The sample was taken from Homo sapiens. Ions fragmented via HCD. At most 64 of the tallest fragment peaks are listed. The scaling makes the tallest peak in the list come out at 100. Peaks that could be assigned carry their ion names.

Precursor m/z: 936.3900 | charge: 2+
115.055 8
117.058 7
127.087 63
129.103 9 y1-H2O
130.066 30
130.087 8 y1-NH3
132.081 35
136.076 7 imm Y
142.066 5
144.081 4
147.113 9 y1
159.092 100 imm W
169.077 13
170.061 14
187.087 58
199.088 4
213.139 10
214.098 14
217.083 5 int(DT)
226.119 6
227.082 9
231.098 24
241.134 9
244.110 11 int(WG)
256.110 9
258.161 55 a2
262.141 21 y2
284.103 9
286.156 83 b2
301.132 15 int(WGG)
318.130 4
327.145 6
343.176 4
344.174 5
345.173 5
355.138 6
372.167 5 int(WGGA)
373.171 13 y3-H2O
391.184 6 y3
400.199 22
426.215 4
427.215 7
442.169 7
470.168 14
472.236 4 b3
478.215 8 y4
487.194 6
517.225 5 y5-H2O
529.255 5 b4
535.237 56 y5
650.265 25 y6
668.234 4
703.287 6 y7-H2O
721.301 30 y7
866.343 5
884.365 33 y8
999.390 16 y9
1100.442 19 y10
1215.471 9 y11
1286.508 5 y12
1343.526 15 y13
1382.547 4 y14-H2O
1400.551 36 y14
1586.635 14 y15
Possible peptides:
* VWWGGADTDYADGSEDK, very strong
Elemental formula: C82H110N20O31 | Theoretical neutral mass: 1870.7646 Da | Share of listed intensity explained: 60% | Protein match: Amyloid-beta precursor protein (APP, P05067) | Position in protein: 208-224 | Protein's organism: Homo sapiens | Precursor neutral mass: 1870.765 Da